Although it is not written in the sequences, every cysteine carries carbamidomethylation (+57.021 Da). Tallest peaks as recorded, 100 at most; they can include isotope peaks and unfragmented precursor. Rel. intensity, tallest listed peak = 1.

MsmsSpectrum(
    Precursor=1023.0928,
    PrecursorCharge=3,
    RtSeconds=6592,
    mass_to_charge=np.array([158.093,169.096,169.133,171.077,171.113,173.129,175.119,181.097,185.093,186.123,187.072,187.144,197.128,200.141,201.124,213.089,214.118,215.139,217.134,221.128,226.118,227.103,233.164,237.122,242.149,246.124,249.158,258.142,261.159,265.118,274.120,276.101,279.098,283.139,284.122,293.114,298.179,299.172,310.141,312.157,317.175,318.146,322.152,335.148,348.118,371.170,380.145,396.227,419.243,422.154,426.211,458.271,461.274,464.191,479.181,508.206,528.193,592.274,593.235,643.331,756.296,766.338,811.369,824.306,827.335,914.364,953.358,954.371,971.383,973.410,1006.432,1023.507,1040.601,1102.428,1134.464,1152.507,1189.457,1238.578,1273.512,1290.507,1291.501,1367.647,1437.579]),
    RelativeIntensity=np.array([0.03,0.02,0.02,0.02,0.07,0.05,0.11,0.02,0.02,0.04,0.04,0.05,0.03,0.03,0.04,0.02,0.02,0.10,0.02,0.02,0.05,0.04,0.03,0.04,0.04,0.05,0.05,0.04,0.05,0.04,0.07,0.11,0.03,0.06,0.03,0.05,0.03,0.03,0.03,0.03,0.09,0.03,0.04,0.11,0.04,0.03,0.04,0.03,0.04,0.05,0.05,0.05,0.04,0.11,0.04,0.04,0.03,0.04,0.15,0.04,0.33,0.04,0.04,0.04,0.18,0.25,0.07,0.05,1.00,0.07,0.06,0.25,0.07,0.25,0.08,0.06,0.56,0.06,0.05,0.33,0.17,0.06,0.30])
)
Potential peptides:
- VASWYEEGETYDSLFTSMGSAYEECR	0.99
Mods: only the fixed ones; Monoisotopic mass: 3066.2535 Da; Error: +1.0 ppm; Bonds covered: 14 of 25; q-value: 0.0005; Residues whose order the peaks leave open: V1-A2, W4-L14
Explained peaks: 158.093 [y1-NH3], 171.113 [b2], 173.129 [int SL-CO], 175.119 [y1], 187.072 [int EG], 201.124 [int SL], 233.164 [int LF-CO], 237.122 [int TY-CO], 246.124 [int SW-CO], 258.142 [b3], 261.159 [int LF], 265.118 [int TY], 274.120 [int SW], 276.101 [int SMG], 279.098 [int YD], 293.114 [int YE], 335.148 [y2], 380.145 [int TYD], 422.154 [int YEE], 426.211 [b4-H2O], 464.191 [y3], 593.235 [y4], 756.296 [y5], 827.335 [y6], 914.364 [y7], 971.383 [y8], 1102.428 [y9], 1134.464 [b10-H2O], 1189.457 [y10], 1290.507 [y11], 1291.501 [y11 iso1], 1437.579 [y12]

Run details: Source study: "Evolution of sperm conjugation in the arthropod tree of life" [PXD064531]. The sample: organism: Cuerna striata; material: spermatostyles (pooled from several males); extract: SDS-PAGE gel slice, in-gel tryptic digest; fraction: gel slice 2. The peptides come from proteins digested with trypsin. MS/MS acquired on Orbitrap Fusion Lumos.